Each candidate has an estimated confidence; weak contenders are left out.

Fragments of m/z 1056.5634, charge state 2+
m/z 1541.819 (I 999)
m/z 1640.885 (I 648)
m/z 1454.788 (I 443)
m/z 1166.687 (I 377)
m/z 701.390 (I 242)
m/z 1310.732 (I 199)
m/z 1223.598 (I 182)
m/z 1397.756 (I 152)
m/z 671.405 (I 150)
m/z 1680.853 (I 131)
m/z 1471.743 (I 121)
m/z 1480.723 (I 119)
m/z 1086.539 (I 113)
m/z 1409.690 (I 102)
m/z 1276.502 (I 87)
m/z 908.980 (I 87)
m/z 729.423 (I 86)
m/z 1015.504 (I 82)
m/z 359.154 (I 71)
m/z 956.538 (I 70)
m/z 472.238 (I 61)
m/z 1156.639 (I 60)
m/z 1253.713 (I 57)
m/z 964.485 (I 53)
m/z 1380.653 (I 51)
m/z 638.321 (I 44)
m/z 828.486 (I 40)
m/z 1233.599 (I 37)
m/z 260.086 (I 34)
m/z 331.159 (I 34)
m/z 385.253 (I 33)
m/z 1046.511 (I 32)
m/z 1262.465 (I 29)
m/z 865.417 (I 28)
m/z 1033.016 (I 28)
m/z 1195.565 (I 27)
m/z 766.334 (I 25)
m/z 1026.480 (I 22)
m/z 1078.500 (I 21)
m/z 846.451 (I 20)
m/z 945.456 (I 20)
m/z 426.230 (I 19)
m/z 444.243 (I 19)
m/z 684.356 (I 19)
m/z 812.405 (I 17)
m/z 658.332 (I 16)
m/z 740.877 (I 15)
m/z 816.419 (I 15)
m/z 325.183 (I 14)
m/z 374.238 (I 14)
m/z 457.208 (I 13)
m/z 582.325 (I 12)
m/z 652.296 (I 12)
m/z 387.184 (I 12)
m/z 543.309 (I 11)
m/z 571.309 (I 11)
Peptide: SGDVIVSGSGSPIQVGSSLPIR (99%)
Formula: C90H154N26O32
Theoretical neutral mass: 2111.1222 Da
Matched intensity: 62%
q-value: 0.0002
Protein match: Ribosomal protein L2 C-terminal domain-containing protein (PPAR00522_LOCUS12827, A0A7S0V433)
Location: 188-209
Measured neutral mass: 2111.112 Da
Fragment ions:
m/z 1541.819 (I 999) y16
m/z 1640.885 (I 648) y17
m/z 1454.788 (I 443) y15
m/z 1166.687 (I 377) y11
m/z 701.390 (I 242) ?
m/z 1310.732 (I 199) y13
m/z 1223.598 (I 182) ?
m/z 1397.756 (I 152) y14
m/z 671.405 (I 150) ?
m/z 1680.853 (I 131) ?
m/z 1471.743 (I 121) ?
m/z 1480.723 (I 119) ?
m/z 1086.539 (I 113) ?
m/z 1409.690 (I 102) ?
m/z 1276.502 (I 87) ?
m/z 908.980 (I 87) ?
m/z 729.423 (I 86) y7
m/z 1015.504 (I 82) ?
m/z 359.154 (I 71) b4
m/z 956.538 (I 70) y9
m/z 472.238 (I 61) b5
m/z 1156.639 (I 60) ?
m/z 1253.713 (I 57) y12
m/z 964.485 (I 53) ?
m/z 1380.653 (I 51) ?
m/z 638.321 (I 44) ?
m/z 828.486 (I 40) y8
m/z 1233.599 (I 37) ?
m/z 260.086 (I 34) b3
m/z 331.159 (I 34) a4
m/z 385.253 (I 33) y3
m/z 1046.511 (I 32) ?
m/z 1262.465 (I 29) ?
m/z 865.417 (I 28) ?
m/z 1033.016 (I 28) ?
m/z 1195.565 (I 27) ?
m/z 766.334 (I 25) ?
m/z 1026.480 (I 22) ?
m/z 1078.500 (I 21) ?
m/z 846.451 (I 20) ?
m/z 945.456 (I 20) ?
m/z 426.230 (I 19) int SPIQ
m/z 444.243 (I 19) a5
m/z 684.356 (I 19) ?
m/z 812.405 (I 17) ?
m/z 658.332 (I 16) b7
m/z 740.877 (I 15) ?
m/z 816.419 (I 15) ?
m/z 325.183 (I 14) ?
m/z 374.238 (I 14) ?
m/z 457.208 (I 13) ?
m/z 582.325 (I 12) int PIQVGS
m/z 652.296 (I 12) ?
m/z 387.184 (I 12) ?
m/z 543.309 (I 11) a6
m/z 571.309 (I 11) b6

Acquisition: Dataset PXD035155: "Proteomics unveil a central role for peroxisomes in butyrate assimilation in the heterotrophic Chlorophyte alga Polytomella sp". organism=Polytomella sp. SAG 198.80. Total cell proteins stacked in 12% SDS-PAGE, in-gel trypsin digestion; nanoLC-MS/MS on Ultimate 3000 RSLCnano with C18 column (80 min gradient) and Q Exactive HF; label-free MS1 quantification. Experimental condition: strain: SAG 198.80; material: cells; medium: HAP medium with acetate (1 gC/L); time: exponential growth phase. The proteins underwent trypsin digestion. For these measurements the instrument was Q Exactive HF.